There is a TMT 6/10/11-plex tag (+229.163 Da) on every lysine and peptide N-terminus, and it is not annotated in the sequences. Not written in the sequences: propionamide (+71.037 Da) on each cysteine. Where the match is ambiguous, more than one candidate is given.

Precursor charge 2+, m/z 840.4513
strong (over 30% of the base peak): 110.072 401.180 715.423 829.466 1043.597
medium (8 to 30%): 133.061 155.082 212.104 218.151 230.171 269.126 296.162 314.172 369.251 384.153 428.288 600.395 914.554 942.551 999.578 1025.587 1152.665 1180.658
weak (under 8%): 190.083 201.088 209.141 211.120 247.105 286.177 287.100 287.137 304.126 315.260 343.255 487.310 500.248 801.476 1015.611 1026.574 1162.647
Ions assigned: 133.061 is y1, 190.083 is y2, 247.105 is y3, 304.126 is y4, 401.180 is y5, 500.248 is y6, 343.255 is b1, 487.310 is b3, 600.395 is b4, 715.423 is b5, 829.466 is b6, 942.551 is b7, 1043.597 is b8, 1180.658 is b9, 287.100 is y4-NH3, 384.153 is y5-NH3, 1025.587 is b8-H2O, 1026.574 is b8-NH3, 1162.647 is b9-H2O, 315.260 is a1, 914.554 is a7, 1152.665 is a9, 155.082 is internal PG, 212.104 is internal PGG, 269.126 is internal PGGG, 110.072 is imm. H, 230.171 is intact tag
Sequences that fit:
1. IGSLDNITHVPGGGN	high, 99%
Modified residues: only the fixed ones | Precursor mass error: +2.3 ppm | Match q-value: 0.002 | Protein match: Microtubule-associated protein tau (Mapt, P10637) | Taxon: Mus musculus | Observed mass: 1678.888 Da | Order not shown by the fragments: G2-S3

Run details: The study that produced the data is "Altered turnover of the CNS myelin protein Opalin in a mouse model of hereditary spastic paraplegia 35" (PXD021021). The sample material stems from Mus musculus. The sample: material: brain myelin; mixed conditions: wild type and FA2H knockout at 6, 13 and 17 months. The protein sample was treated with trypsin for digestion. The experiment used LTQ Orbitrap Velos as its mass spectrometer. Fragment peaks have been charge-reduced to 1+ wherever their charge could be determined.